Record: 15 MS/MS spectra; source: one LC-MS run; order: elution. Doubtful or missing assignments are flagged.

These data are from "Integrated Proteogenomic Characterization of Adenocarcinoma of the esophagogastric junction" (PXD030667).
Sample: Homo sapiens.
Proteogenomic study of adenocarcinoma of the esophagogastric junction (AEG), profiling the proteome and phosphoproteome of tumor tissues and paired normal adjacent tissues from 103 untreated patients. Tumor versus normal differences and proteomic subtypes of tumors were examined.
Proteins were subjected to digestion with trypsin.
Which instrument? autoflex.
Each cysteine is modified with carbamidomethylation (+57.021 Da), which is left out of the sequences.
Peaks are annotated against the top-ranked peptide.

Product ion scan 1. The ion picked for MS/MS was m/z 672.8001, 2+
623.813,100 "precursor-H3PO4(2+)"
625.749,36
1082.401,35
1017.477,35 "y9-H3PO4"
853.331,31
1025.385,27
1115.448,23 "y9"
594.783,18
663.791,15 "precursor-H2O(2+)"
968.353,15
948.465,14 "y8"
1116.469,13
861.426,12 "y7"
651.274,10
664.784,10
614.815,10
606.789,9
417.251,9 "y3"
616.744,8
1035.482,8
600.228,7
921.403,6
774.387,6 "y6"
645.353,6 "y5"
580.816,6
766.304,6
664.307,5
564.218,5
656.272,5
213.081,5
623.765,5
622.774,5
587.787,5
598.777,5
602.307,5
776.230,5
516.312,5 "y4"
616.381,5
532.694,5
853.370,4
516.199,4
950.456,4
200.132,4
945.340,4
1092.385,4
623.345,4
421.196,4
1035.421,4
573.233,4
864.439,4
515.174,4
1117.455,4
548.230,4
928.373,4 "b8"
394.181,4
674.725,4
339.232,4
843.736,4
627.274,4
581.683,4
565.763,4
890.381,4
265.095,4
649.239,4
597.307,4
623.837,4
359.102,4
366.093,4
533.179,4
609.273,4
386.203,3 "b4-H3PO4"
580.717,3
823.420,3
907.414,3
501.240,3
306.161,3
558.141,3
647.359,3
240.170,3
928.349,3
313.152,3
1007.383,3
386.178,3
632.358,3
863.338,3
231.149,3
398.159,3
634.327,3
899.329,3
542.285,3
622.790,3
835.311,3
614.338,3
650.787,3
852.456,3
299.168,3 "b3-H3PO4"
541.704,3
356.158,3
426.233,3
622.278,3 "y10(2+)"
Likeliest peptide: TKS(ph)SSEEVLER
Confidence in the match: 0.95
Other possibilities: none found
Monoisotopic mass: 1343.5970 Da
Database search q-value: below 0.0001
Neutral mass: 1343.586 Da

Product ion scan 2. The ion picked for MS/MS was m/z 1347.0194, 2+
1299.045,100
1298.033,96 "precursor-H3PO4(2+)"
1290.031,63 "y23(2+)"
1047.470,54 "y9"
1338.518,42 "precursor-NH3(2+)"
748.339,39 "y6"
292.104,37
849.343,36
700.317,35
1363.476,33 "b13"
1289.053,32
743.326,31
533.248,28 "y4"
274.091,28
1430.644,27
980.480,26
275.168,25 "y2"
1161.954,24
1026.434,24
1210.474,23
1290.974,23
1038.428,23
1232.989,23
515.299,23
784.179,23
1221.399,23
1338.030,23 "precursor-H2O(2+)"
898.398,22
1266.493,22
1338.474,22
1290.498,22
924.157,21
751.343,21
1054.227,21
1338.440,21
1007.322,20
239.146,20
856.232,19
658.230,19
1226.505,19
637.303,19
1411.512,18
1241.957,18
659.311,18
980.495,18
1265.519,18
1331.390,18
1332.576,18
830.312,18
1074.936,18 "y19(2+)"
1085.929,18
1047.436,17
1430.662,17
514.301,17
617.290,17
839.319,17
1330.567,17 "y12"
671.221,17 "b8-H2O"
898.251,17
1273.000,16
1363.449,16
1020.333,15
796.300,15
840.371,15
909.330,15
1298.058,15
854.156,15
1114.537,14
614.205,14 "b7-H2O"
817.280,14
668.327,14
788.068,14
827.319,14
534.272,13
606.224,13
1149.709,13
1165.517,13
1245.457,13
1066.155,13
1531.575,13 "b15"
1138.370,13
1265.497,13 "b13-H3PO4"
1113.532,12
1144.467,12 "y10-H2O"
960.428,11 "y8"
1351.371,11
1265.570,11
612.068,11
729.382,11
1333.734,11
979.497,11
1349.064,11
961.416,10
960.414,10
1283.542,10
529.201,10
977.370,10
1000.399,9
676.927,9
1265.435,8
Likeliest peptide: GGGDEESGEHT(ph)QVPADSPDSQEEQK
Confidence in the match: 0.65
Other possibilities: GGGDEES(ph)GEHTQVPADSPDSQEEQK (0.25)
The site of the modification is ambiguous.
Neutral mass: 2692.024 Da

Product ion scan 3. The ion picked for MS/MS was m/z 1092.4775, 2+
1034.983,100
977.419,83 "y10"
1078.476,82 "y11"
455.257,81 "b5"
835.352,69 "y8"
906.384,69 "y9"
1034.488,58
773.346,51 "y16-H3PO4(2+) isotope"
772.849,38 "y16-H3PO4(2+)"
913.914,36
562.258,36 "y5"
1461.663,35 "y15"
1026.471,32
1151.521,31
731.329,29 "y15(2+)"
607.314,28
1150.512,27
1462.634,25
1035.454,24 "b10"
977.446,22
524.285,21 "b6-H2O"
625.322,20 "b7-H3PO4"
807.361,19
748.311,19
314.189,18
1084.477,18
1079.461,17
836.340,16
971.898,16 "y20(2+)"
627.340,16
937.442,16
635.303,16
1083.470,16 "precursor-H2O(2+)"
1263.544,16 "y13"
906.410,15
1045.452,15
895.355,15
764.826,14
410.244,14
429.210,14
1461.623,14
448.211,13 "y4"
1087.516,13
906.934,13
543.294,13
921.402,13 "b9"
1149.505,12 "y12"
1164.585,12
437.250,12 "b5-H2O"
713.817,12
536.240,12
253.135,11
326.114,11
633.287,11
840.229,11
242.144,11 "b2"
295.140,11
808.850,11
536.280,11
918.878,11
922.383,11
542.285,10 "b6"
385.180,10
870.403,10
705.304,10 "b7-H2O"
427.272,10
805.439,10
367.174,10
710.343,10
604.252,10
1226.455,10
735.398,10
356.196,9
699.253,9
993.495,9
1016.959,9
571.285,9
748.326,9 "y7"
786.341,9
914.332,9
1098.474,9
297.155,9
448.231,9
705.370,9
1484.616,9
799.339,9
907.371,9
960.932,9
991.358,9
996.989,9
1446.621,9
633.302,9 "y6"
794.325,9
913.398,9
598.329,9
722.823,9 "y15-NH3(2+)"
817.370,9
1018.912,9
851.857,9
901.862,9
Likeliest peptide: IQAAAST(ph)PTNATAASDANTGDR
Confidence in the match: 0.85
Other possibilities: IQAAAS(ph)TPTNATAASDANTGDR (0.10)
The site of the modification is ambiguous.
Monoisotopic mass: 2182.9492 Da
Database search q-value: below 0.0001
Neutral mass: 2182.940 Da

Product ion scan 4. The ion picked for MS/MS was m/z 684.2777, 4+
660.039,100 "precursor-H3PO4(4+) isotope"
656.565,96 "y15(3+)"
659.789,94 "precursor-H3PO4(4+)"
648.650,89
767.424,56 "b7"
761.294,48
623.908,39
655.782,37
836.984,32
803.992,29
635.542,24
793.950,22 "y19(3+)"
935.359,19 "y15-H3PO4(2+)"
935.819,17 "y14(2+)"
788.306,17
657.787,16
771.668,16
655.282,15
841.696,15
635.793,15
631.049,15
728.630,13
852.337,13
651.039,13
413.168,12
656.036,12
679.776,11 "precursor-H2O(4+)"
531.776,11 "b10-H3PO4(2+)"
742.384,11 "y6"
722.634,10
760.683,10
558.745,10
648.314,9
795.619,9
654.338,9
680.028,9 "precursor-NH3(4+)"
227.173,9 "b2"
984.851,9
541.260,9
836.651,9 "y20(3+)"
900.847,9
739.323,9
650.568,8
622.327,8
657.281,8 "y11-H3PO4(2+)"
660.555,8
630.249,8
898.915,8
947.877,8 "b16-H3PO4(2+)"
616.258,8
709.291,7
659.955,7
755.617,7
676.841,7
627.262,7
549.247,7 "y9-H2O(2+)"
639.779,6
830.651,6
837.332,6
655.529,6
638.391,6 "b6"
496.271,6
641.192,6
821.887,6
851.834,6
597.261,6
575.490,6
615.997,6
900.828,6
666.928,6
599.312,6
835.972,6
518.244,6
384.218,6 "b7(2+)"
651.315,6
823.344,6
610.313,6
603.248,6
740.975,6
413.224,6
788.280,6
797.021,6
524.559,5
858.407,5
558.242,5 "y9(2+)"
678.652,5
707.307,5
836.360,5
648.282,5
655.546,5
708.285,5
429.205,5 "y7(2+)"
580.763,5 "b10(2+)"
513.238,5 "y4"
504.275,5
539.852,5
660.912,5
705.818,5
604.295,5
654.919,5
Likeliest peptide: LLKPGEEPS(ph)EYT(ph)DEEDTKDHNK
Confidence in the match: 0.80
Other possibilities: LLKPGEEPS(ph)EY(ph)TDEEDTKDHNK (0.10)
The site of the modification is ambiguous.
Neutral mass: 2733.082 Da

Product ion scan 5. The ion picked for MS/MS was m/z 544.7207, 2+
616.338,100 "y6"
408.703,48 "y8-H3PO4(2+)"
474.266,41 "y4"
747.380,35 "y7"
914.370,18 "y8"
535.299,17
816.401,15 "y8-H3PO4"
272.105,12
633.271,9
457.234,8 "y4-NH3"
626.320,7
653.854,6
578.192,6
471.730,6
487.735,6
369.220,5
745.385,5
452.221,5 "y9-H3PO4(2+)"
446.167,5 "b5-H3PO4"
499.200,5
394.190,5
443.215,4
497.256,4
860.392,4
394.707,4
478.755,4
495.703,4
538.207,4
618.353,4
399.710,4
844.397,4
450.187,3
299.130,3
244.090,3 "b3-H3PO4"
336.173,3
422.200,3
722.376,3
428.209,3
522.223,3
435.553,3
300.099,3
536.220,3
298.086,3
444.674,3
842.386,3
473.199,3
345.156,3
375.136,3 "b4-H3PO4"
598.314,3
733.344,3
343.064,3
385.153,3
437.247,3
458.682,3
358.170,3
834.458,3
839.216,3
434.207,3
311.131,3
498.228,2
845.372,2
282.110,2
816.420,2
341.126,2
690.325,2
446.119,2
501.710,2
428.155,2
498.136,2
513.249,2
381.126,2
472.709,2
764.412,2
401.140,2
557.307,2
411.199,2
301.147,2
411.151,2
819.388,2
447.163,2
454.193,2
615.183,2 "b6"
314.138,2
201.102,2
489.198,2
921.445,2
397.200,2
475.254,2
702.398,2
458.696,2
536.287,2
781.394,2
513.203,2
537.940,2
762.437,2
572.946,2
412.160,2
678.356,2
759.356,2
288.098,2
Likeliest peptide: SSS(ph)MAAGLER
Confidence in the match: 0.99
Other possibilities: none found
Monoisotopic mass: 1087.4369 Da
Neutral mass: 1087.427 Da

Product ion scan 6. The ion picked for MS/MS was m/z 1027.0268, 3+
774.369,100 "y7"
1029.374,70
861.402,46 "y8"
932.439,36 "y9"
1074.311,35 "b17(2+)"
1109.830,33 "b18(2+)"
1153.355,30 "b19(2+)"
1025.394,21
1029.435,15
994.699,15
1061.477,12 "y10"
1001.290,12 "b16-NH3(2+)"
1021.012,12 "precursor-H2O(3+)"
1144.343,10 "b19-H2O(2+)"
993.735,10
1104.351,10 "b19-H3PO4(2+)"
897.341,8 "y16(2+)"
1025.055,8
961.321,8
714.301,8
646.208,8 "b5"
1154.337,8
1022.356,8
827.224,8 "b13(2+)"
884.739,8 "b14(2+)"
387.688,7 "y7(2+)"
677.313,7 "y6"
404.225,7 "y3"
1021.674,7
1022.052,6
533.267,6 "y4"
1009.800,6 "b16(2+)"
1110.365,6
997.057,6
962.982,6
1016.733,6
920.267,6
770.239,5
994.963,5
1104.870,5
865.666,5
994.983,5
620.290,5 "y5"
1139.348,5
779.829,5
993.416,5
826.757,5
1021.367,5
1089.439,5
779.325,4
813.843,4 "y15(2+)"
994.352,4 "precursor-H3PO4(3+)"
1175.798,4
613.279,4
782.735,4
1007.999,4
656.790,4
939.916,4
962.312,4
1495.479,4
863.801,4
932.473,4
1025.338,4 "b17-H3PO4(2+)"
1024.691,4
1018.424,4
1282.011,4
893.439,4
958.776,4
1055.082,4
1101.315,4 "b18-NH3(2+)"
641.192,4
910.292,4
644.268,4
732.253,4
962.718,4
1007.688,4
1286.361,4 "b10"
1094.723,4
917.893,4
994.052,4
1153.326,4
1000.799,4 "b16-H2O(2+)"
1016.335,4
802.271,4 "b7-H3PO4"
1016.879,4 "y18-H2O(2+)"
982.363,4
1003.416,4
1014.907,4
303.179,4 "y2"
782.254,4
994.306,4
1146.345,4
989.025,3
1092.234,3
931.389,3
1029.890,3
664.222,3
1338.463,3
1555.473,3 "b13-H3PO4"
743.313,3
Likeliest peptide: HDYDDS(ph)SEEQS(ph)AEDSYEASPGSETQR
Confidence in the match: 0.40
Other possibilities: HDYDDSS(ph)EEQS(ph)AEDSYEASPGSETQR (0.35); HDYDDS(ph)SEEQSAEDS(ph)YEASPGSETQR (0.10); HDYDDSS(ph)EEQSAEDS(ph)YEASPGSETQR (0.05)
The site of the modification is ambiguous.
Neutral mass: 3078.059 Da

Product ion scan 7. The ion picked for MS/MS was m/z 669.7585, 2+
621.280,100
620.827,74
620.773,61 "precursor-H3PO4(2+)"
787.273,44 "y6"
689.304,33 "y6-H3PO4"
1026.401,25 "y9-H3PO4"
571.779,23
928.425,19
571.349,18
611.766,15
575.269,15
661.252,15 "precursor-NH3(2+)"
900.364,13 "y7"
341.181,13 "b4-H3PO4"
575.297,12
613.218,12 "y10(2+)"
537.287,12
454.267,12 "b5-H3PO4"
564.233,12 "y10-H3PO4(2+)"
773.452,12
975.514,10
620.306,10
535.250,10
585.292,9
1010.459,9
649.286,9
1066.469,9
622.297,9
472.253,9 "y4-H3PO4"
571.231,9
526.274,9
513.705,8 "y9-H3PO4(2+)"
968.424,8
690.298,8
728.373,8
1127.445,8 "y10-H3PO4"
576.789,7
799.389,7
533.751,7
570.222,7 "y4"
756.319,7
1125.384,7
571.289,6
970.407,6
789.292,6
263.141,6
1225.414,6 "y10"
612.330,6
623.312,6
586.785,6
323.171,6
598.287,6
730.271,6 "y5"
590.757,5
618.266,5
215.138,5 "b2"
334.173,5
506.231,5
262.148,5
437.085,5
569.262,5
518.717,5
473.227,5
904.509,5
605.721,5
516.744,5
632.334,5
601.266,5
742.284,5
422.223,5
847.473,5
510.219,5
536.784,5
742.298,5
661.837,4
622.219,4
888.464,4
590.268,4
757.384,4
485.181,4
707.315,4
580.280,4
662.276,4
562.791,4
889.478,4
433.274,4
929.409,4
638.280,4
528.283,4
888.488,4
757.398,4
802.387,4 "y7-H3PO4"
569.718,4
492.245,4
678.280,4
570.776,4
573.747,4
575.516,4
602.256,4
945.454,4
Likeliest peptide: LTGS(ph)LGCS(ph)IDR
Confidence in the match: 0.99
Other possibilities: none found
Monoisotopic mass: 1337.5088 Da
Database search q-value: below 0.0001
Neutral mass: 1337.502 Da

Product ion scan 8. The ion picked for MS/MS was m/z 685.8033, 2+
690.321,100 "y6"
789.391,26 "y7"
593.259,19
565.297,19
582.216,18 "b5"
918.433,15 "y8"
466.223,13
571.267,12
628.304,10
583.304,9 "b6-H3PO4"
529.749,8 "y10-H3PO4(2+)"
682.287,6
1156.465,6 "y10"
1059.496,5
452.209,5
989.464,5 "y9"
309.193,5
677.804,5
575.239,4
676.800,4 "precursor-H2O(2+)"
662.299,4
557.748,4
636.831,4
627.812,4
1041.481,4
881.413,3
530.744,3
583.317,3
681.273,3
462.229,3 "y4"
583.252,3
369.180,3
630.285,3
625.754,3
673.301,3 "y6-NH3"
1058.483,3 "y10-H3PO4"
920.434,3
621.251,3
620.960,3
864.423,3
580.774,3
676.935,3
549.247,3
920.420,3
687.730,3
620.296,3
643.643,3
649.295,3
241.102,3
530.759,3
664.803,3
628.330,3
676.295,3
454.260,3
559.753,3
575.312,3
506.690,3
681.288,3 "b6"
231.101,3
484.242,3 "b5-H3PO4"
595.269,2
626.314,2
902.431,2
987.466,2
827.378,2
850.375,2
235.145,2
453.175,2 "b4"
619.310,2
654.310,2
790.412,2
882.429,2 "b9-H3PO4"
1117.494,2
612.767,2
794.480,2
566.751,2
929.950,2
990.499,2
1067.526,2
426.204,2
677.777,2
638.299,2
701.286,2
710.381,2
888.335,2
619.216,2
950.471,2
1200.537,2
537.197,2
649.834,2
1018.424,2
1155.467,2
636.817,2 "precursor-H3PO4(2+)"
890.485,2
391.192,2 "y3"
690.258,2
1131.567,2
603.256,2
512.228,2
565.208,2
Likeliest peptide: LTS(ph)AEVPMATDR
Confidence in the match: 0.98
Other possibilities: none found
Monoisotopic mass: 1369.5949 Da
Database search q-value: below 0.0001
Neutral mass: 1369.592 Da

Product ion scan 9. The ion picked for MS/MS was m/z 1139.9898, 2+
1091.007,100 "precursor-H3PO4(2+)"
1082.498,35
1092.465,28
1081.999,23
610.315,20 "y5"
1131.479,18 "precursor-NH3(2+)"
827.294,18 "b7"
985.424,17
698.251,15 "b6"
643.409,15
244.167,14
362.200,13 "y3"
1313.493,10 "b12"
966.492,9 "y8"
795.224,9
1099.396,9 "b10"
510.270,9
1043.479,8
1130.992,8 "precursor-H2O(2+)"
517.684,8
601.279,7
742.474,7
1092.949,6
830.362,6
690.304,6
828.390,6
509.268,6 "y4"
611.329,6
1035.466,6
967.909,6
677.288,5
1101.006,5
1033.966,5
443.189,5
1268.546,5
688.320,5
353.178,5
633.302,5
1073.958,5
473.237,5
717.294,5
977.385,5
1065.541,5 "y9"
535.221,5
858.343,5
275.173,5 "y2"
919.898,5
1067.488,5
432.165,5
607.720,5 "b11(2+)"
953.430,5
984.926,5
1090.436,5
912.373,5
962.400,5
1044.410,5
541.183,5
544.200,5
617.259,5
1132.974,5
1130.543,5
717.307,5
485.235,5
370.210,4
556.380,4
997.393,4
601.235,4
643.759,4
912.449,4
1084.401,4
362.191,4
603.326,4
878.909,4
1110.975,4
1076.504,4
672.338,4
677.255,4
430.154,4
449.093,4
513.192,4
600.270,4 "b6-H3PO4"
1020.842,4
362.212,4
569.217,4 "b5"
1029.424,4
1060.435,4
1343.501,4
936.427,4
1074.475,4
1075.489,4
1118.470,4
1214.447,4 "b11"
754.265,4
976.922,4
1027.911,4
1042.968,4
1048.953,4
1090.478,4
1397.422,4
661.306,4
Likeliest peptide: RSS(ph)SAEESGQDVLENTFSQK
Confidence in the match: 0.35
Other possibilities: RSSS(ph)AEESGQDVLENTFSQK (0.35); RS(ph)SSAEESGQDVLENTFSQK (0.30)
The site of the modification is ambiguous.
Neutral mass: 2277.965 Da

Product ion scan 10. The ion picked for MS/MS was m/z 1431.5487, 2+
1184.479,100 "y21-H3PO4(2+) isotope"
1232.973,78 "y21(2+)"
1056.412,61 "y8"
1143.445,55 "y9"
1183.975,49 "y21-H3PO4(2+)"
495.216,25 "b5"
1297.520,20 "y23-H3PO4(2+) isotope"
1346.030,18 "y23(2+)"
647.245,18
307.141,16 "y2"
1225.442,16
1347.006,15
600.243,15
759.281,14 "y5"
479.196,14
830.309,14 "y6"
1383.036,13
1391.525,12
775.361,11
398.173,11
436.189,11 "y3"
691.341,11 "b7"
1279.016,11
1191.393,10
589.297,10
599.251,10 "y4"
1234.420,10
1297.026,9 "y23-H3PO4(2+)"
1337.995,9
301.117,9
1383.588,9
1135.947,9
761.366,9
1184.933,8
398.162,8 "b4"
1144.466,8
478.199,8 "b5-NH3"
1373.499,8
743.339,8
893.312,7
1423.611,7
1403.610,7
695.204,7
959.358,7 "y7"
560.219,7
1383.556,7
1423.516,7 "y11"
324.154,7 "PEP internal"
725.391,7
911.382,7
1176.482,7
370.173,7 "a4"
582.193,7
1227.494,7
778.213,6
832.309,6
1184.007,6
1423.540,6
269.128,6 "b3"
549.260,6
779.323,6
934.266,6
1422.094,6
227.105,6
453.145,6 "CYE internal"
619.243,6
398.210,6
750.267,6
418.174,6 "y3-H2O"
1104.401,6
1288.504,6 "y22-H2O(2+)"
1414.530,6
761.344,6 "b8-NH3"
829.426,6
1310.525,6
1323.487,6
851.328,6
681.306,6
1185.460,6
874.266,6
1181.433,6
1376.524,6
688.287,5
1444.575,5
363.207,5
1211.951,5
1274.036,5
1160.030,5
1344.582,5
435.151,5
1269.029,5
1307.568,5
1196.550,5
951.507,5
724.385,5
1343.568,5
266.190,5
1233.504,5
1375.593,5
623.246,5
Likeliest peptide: GNPEPPVSGEMDDNS(ph)LSPEACYECK
Confidence in the match: 0.60
Other possibilities: GNPEPPVS(ph)GEMDDNSLSPEACYECK (0.30)
The site of the modification is ambiguous.
Neutral mass: 2861.083 Da

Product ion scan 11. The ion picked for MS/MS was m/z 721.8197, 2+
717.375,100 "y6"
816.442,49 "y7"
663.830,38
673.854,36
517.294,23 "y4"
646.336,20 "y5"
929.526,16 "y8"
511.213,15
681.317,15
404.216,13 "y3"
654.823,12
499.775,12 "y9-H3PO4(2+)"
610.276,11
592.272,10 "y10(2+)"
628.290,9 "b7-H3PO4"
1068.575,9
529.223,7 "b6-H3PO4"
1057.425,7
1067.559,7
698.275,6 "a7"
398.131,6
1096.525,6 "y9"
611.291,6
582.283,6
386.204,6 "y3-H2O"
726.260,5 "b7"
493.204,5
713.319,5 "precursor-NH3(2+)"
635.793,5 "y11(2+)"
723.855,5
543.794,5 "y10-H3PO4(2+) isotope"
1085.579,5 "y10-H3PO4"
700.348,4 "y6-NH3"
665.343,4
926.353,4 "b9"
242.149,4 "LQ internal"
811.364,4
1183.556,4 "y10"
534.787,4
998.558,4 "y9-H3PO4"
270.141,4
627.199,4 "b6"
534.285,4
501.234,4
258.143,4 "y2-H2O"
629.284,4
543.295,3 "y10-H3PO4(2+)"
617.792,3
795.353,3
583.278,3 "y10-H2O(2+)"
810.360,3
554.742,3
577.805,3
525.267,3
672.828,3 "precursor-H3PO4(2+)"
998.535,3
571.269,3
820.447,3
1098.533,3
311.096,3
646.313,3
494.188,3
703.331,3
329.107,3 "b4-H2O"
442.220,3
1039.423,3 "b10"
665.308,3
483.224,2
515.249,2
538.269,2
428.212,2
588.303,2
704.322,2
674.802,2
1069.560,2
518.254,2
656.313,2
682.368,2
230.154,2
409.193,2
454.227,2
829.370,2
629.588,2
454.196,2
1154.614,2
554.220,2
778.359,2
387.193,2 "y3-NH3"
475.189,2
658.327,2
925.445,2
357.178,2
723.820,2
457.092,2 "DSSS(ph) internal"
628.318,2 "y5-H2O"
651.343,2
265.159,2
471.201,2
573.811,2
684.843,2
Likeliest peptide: GDSSS(ph)LVAELQEK
Confidence in the match: 0.98
Other possibilities: none found
Monoisotopic mass: 1441.6338 Da
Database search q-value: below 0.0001
Neutral mass: 1441.625 Da

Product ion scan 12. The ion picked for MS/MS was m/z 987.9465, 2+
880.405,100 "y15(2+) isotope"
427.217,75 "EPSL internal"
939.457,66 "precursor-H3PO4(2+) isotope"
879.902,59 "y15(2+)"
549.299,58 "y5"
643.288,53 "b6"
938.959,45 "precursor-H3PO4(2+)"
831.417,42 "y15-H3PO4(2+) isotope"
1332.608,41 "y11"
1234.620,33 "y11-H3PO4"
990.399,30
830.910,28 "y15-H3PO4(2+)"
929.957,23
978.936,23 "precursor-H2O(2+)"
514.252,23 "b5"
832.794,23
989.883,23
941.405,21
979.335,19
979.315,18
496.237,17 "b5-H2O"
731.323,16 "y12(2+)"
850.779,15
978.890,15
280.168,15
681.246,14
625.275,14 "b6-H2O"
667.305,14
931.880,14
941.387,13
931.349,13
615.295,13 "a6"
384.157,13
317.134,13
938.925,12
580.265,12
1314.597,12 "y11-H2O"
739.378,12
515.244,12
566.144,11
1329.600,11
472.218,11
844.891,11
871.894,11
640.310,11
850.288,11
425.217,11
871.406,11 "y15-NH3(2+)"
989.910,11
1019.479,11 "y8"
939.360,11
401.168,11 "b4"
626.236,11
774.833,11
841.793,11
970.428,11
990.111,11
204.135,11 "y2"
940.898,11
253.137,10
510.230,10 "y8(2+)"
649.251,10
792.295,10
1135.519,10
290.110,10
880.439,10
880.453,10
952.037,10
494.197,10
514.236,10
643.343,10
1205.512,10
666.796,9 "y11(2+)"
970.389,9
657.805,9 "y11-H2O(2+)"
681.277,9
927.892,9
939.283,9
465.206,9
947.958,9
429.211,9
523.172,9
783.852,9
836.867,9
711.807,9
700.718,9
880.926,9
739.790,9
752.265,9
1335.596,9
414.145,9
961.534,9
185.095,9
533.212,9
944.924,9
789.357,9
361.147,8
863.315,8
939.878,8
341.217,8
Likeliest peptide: SEPSLEPESFRS(ph)PTFGK
Confidence in the match: 0.85
Other possibilities: something else (0.15)
Monoisotopic mass: 1973.8772 Da
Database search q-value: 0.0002
Neutral mass: 1973.878 Da

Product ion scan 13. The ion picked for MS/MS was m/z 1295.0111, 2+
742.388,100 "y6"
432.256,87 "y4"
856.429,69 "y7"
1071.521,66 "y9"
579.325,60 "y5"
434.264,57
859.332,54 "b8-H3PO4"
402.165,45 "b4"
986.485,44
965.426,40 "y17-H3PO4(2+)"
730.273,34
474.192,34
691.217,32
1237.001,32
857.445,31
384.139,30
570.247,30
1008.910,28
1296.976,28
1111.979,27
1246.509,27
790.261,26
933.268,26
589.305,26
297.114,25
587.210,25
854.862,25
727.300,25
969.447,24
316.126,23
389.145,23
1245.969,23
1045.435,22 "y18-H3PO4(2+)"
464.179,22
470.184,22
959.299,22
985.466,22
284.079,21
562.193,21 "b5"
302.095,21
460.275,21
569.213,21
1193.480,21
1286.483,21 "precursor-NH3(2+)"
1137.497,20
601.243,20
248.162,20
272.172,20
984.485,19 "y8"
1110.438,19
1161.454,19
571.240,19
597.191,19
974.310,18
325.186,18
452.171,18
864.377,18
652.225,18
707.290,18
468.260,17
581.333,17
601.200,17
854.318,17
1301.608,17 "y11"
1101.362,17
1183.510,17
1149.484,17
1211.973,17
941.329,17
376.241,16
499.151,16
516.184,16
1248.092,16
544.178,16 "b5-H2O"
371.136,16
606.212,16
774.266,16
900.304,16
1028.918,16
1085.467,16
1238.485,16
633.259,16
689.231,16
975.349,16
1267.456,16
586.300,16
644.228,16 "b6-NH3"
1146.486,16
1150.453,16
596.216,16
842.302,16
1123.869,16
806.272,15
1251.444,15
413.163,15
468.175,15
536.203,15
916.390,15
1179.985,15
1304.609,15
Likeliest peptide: NSAECVS(ph)EDDTTESQNYFGSLR
Confidence in the match: 0.70
Other possibilities: NSAECVSEDDT(ph)TESQNYFGSLR (0.25)
The site of the modification is ambiguous.
Neutral mass: 2588.008 Da

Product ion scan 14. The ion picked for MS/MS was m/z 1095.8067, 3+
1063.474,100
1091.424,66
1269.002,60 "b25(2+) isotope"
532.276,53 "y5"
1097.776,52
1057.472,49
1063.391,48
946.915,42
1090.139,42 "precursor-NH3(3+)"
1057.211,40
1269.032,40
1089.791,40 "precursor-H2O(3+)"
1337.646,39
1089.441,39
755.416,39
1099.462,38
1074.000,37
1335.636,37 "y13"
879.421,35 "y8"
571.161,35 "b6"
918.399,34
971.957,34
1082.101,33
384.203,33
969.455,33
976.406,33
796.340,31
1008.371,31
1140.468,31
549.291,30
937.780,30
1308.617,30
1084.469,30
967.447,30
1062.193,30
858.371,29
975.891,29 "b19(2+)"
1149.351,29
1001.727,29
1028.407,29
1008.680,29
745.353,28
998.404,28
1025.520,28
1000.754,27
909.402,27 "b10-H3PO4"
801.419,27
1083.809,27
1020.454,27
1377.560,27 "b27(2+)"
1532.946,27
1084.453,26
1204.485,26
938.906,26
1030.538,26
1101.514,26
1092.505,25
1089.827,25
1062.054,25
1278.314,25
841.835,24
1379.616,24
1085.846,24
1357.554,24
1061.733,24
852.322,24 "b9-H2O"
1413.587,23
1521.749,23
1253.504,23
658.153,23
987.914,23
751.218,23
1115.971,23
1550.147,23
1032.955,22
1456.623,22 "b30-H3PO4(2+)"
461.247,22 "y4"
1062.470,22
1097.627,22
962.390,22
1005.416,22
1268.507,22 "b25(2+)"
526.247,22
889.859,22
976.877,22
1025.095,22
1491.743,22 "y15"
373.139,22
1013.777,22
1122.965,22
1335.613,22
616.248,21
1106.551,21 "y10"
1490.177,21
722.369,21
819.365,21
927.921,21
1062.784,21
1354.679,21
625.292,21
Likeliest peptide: S(ph)TSAGSTPTHCPQDSLSGVGGDVQEAFAQGTR
Confidence in the match: 0.30
Other possibilities: STSAGST(ph)PTHCPQDSLSGVGGDVQEAFAQGTR (0.20); STSAGS(ph)TPTHCPQDSLSGVGGDVQEAFAQGTR (0.15); STS(ph)AGSTPTHCPQDSLSGVGGDVQEAFAQGTR (0.05); something else (0.30)
The site of the modification is ambiguous.
Neutral mass: 3284.398 Da

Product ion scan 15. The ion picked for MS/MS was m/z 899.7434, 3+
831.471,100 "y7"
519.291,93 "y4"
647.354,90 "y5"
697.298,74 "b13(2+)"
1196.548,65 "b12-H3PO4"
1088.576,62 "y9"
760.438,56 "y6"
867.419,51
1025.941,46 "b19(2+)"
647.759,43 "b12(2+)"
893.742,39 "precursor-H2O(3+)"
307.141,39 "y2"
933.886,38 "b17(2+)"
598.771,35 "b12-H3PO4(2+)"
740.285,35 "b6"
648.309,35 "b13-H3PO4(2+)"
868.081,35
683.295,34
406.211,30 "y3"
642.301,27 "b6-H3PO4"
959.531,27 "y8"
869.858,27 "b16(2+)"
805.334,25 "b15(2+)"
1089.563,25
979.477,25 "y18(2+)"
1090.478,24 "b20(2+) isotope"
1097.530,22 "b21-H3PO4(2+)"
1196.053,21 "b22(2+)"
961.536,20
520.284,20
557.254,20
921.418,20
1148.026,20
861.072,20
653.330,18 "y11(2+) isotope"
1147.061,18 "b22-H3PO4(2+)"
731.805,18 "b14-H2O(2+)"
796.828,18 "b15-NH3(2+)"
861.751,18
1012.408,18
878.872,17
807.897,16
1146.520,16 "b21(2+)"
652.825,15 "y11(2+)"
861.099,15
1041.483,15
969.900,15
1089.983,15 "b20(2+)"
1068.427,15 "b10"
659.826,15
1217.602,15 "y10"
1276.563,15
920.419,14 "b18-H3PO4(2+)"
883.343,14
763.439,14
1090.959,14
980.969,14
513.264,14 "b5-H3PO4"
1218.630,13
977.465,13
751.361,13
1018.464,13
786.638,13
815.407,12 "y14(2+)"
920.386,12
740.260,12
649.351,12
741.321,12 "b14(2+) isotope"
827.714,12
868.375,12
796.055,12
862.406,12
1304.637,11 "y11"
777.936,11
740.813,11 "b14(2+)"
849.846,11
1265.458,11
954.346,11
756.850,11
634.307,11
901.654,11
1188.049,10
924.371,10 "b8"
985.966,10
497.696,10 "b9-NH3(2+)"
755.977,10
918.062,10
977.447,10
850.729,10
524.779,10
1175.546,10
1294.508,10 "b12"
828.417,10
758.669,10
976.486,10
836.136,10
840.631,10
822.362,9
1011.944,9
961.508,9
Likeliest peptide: S(ph)LSDKEPSSGPEVSEEQALQLVCK
Confidence in the match: 0.80
Other possibilities: SLS(ph)DKEPSSGPEVSEEQALQLVCK (0.20)
The site of the modification is ambiguous.
Neutral mass: 2696.208 Da